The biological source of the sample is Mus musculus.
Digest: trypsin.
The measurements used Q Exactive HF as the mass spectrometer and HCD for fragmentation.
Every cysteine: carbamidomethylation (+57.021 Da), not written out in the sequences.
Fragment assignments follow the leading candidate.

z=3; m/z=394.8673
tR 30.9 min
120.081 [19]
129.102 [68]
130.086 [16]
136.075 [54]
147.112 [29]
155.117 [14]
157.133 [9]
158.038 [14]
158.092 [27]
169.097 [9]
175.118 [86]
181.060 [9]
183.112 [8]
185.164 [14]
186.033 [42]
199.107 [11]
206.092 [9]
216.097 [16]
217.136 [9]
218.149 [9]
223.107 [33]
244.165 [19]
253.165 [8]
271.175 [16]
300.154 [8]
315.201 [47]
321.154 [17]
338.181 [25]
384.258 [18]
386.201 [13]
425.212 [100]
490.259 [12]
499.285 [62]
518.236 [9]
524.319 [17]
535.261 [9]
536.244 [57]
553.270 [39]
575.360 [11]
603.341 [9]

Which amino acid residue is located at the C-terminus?
Arginine, R.

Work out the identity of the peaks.
y1 +R (175.118) | y2 +Y (338.181) | y3 +S (425.212) | y4 +Q (553.270) | b3 +KAA (271.175) | b4 +L (384.258) | b5 +D (499.285) | y1-NH3 (158.092) | y2-NH3 (321.154) | y4-H2O (535.261) | y4-NH3 (536.244) | b2-NH3 (183.112) | b3-H2O (253.165) | int. QS (216.097) | int. ALD (300.154) | immonium Y (136.075)

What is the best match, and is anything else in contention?
KAALDMQSYR
Confidence in the match: 0.99

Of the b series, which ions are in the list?
b3, b4 and b5.

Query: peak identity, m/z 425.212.
The annotation at m/z 425.212 is y3, which stands for the last 3 residues (SYR), charge 1+.

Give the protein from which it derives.
Protein Smaug homolog 2 (Samd4b, Q80XS6), residues 530 to 539.